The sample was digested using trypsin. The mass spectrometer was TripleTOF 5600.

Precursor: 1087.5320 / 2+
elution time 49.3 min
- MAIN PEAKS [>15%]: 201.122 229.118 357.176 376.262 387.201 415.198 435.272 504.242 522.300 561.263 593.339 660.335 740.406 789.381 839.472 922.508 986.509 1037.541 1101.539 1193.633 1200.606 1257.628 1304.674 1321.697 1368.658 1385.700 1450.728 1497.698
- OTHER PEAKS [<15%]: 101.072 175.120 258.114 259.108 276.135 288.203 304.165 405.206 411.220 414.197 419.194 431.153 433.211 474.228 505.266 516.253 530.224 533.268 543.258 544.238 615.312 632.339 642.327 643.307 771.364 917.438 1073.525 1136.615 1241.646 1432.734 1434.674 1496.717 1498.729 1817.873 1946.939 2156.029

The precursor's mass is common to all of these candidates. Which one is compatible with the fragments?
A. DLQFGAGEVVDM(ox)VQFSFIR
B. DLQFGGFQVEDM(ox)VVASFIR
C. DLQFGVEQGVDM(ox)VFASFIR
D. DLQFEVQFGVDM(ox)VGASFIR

C (DLQFGVEQGVDM(ox)VFASFIR).

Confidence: 0.99
Peak labels:
mz,ion
1257.628,y11+
740.406,y6+
357.176,b3+
1101.539,y9+
561.263,b5+
1193.633,y11-CH4SO+
660.335,b6+
593.339,y5+
1450.728,y13-CH4SO+
522.300,y4+
1037.541,y9-CH4SO+
1385.700,y12+
201.122,a2+
922.508,y8-CH4SO+
1368.658,y12-NH3+
839.472,y7+
435.272,y3+
229.118,b2+
986.509,y8+
1200.606,y10+
789.381,b7+
504.242,b4+
1497.698,y13-NH3+
1817.873,y16+
917.438,b8+
544.238,b5-NH3+
1136.615,y10-CH4SO+
632.339,a6+
1434.674,b13+
101.072,imm(Q)
304.165,internal FGV
543.258,b5-H2O+
414.197,internal GVEQ
643.307,b6-NH3+
1073.525,b10+
175.120,y1+
288.203,y2+
1496.717,y13-H2O+
642.327,b6-H2O+
276.135,internal QF
533.268,a5+
771.364,b7-H2O+